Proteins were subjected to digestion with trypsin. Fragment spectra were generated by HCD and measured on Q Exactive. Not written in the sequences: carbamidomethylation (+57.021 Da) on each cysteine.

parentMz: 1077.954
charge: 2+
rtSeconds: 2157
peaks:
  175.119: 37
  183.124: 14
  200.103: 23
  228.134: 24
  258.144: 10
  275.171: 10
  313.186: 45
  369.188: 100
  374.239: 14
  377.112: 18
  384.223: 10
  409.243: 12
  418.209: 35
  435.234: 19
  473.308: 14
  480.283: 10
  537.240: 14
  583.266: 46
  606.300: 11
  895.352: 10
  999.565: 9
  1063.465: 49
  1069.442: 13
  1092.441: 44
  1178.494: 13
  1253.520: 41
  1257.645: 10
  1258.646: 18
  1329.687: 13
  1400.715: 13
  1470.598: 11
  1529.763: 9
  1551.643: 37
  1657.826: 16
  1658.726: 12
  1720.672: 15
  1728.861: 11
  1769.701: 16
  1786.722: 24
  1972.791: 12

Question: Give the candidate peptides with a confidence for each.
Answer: (+26)-RADQGMYEDMYYGNPYR - probable, 90%

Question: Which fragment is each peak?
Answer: 369.188 b3; 1063.465 y8; 1092.441 b9; 175.119 y1; 418.209 y3-NH3; 1786.722 y14; 435.234 y3; 1769.701 y14-NH3; 1720.672 b14; 183.124 b1; 537.240 b5-NH3; 1178.494 y9; 1069.442 precursor-NH3(2+); 1972.791 y16; 606.300 y5; 1470.598 y11

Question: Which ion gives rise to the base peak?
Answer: The peak at m/z 369.188 is the ion b3, which here means the first 3 residues (RAD), charge 1+.

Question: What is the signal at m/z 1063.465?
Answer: The ion observed at m/z 1063.465 is y8. It represents the last 8 residues (MYYGNPYR), charge 1+.